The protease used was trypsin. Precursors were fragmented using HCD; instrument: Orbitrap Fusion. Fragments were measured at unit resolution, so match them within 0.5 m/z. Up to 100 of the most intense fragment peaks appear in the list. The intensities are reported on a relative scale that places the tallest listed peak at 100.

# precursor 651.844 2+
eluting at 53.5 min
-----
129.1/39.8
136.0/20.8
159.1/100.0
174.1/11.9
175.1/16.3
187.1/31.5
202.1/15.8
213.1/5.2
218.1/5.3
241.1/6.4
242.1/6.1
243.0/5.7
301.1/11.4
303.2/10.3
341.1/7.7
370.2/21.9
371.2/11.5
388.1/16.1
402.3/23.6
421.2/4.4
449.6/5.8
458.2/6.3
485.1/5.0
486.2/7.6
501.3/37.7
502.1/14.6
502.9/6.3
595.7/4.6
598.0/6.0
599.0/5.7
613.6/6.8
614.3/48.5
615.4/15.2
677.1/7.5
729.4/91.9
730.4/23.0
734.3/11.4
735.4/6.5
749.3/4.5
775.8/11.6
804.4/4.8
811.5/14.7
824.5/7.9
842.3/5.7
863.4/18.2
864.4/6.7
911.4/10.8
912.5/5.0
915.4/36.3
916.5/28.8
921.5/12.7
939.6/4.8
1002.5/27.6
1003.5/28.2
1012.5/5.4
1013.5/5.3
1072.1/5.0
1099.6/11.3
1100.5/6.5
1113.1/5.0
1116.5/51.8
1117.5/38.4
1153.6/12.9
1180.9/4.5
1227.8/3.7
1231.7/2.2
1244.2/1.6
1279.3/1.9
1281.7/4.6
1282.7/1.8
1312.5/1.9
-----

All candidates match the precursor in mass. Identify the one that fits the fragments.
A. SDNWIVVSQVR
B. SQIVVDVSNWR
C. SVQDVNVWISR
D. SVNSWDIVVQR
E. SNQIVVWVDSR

Best fit: D

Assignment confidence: near certain
Assignments: y1 175.1 | b2 187.1 | b3 301.1 | y2 303.2 | b4-18 370.2 | b4 388.1 | y3 402.3 | y7^2+ 458.2 | y4 501.3 | y4 iso1 502.1 | y5 614.3 | y5 iso1 615.4 | y6 729.4 | y6 iso1 730.4 | y7 915.4 | y8 1002.5 | y9-17 1099.6 | y9 1116.5 | y9 iso1 1117.5